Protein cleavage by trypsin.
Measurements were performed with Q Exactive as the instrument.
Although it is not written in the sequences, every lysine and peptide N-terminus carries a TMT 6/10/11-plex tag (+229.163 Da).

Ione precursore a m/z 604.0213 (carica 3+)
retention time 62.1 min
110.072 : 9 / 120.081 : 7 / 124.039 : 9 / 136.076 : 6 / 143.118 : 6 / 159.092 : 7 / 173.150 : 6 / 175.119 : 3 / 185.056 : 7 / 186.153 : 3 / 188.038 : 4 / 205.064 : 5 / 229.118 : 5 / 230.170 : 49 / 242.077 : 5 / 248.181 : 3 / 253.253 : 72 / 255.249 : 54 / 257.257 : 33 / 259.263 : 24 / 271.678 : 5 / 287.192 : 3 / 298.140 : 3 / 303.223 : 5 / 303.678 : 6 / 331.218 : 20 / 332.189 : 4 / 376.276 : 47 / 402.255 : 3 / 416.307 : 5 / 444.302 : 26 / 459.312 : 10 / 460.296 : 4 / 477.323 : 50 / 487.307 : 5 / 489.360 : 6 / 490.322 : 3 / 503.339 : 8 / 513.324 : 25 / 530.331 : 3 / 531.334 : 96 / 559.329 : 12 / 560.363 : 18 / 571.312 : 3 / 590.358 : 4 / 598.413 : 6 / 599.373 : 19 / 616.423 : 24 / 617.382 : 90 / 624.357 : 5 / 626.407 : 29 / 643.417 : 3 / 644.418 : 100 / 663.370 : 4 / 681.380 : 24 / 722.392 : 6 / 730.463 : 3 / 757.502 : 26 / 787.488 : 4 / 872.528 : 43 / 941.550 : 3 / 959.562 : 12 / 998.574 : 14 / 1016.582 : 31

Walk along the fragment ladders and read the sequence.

Precursor m/z 604.0213, charge 3+, neutral mass 1809.042 Da.

Series: y; read from: C-terminus; start: water plus a proton (19.018):
y1 376.276: +357.258 = K(+229.16)
y2 477.323: +101.047 = T
y3 624.357: +147.034 = M(+15.99)
y4 681.380: +57.023 = G
End of the y ladder to MH+: 1128.67 = a stretch of undetermined residues

Series: b; read from: N-terminus; start: a proton (1.007):
b1 331.218: +330.211 = T with the terminal +229.16
b2 444.302: +113.084 = L/I
b3 531.334: +87.032 = S
b4 644.418: +113.084 = L/I
b5 757.502: +113.084 = L/I
b6 872.528: +115.026 = D
b7 959.562: +87.034 = S
b8 1016.582: +57.020 = G

Between the cleavages of b 1016.582 and y 681.380, by the precursor mass: 113.09 = L/I

With a calculated mass of 1809.032 Da, TLSIIDSGIGM[+15.9949]TK is the matched peptide. Telling L from I takes more than these masses.

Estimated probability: 99%
Assigned peaks: 205.06 GM[+15.9949] internal; 229.12 ID internal; 230.17 cleaved tag; 303.22 a1; 303.68 y3-H2O 2+; 331.22 b1; 332.19 y4-H2O 2+; 376.28 y1; 416.31 a2; 444.30 b2; 459.31 y2-H2O; 460.30 y2-NH3; 477.32 y2; 503.34 a3; 513.32 b3-H2O; 531.33 b3; 560.36 y3-CH4SO; 616.42 a4; 617.38 y4-CH4SO; 624.36 y3; 626.41 b4-H2O; 644.42 b4; 663.37 y4-H2O; 681.38 y4; 730.46 y5-CH4SO; 757.50 b5; 787.49 y6-CH4SO; 872.53 b6; 941.55 b7-H2O; 959.56 b7; 998.57 b8-H2O; 1016.58 b8